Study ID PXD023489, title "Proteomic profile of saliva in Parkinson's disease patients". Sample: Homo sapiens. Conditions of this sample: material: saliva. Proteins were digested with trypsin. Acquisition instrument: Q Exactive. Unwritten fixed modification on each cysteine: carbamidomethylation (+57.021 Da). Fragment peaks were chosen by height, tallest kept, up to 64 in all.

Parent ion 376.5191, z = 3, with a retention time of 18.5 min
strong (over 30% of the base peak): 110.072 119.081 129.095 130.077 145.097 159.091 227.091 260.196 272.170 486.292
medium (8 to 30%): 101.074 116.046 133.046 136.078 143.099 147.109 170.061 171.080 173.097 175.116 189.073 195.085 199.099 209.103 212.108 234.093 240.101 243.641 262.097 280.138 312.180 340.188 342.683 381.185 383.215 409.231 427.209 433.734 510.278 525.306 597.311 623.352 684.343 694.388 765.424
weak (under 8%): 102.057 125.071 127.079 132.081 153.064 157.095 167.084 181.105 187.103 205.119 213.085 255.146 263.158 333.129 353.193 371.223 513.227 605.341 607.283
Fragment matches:
260.20,y2
486.29,y4
623.35,y5
312.18,y5++
694.39,y6
765.42,y7
383.22,y7++
605.34,y5-H2O
234.09,a2
280.14,internal AAH
340.19,internal PEL
381.19,internal TAAH
110.07,immonium H
Suggested sequence: TCTAAHPELK
Confidence in the match: probable, 90%
Formula: C47H78N14O16S | Theoretical neutral mass: 1126.5441 Da | Matched intensity: 29% | Backbone bonds with an ion: 5 of 9 | Precursor neutral mass: 1126.535 Da | Termini: one end was not made by the enzyme